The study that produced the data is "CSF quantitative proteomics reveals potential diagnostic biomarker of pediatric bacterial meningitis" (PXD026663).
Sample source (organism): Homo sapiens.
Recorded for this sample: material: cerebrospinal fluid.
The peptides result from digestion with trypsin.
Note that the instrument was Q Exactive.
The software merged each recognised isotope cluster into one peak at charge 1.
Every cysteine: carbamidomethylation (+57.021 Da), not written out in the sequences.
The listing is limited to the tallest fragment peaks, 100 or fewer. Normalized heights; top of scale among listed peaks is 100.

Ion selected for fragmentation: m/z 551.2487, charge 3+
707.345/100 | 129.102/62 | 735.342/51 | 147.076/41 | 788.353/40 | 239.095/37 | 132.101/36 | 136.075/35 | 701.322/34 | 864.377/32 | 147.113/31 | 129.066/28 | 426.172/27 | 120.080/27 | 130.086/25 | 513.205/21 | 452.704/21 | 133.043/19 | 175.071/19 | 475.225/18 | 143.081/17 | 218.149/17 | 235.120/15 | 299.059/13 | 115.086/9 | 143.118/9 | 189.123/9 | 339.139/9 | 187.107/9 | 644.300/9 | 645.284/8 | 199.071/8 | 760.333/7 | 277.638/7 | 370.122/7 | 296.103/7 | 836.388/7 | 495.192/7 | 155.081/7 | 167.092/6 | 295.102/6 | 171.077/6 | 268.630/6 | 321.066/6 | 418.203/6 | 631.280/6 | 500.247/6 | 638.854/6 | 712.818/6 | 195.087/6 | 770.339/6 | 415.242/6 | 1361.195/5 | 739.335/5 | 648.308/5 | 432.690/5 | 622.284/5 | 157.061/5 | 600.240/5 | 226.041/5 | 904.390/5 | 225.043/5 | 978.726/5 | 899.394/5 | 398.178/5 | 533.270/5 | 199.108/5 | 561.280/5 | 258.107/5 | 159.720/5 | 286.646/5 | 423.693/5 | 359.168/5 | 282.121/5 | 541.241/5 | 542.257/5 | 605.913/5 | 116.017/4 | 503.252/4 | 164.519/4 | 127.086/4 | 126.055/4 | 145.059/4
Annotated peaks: 132.101 is y1 +L; 189.123 is y2 +G; 500.247 is y5 +HSS; 644.300 is y7 +SG; 701.322 is y8 +G; 788.353 is y9 +S; 739.335 is y15^2; 175.071 is b2 +SS; 418.203 is b4 +SR; 475.225 is b5 +G; 286.646 is b6^2 +P; 735.342 is b7 +Y; 864.377 is b8 +E; 432.690 is b8^2; 645.284 is b13^2; 770.339 is y9-H2O; 899.394 is y10-H2O; 157.061 is b2-H2O; 277.638 is b6-H2O^2; 359.168 is b7-H2O^2; 423.693 is b8-H2O^2; 147.076 is a2; 707.345 is a7; 836.388 is a8; 282.121 is SGH internal; 339.139 is GSGH internal; 136.075 is imm Y
Top hit: SSSRGPYESGSGHSSGL
Reliability: high, 99%
Calculated mass: 1650.7234 Da; Error: +0.5 ppm; Matched intensity: 46%; Bonds covered: 12 of 16; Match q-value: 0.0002; Organism: Homo sapiens; Observed mass: 1650.724 Da; Peptide ends: one end was not made by the enzyme